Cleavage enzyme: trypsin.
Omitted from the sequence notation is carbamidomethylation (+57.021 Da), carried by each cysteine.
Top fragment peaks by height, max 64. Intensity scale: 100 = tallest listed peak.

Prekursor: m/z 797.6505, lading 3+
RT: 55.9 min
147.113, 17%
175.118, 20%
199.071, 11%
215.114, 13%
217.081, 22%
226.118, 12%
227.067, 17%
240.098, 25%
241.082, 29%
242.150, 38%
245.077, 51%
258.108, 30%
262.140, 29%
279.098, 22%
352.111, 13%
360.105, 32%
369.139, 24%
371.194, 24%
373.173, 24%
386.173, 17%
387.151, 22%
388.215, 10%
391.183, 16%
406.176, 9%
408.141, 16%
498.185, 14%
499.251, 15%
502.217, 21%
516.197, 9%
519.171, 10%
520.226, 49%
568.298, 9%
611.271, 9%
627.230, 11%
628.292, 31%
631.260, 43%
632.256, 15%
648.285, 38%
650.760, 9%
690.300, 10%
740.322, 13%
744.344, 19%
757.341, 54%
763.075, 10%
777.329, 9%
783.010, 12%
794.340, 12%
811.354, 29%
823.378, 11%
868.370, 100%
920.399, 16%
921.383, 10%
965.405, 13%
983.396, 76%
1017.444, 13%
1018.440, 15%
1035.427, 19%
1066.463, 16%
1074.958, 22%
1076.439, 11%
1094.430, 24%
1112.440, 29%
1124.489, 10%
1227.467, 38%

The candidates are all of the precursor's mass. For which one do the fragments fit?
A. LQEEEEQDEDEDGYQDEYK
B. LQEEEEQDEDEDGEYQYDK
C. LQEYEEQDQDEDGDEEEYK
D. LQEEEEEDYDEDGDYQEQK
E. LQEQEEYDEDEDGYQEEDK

Final answer: E, LQEQEEYDEDEDGYQEEDK.

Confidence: 99%
Assignments: 147.113 y1 +K, 262.140 y2 +D, 391.183 y3 +E, 520.226 y4 +E, 648.285 y5 +Q, 811.354 y6 +Y, 406.176 y6^2+, 868.370 y7 +G, 983.396 y8 +D, 1112.440 y9 +E, 1227.467 y10 +D, 242.150 b2 +LQ, 371.194 b3 +E, 499.251 b4 +Q, 628.292 b5 +E, 757.341 b6 +E, 920.399 b7 +Y, 1035.427 b8 +D, 373.173 y3-H2O, 502.217 y4-H2O, 631.260 y5-NH3, 1094.430 y9-H2O, 611.271 b5-NH3, 217.081 internal DE-CO, 227.067 internal DE-H2O, 240.098 internal QE-H2O, 245.077 internal DE, 258.108 internal QE, 279.098 internal YD, 360.105 internal DED, 369.139 internal EQE-H2O, 387.151 internal EQE, 408.141 internal EYD, 516.197 internal EQEE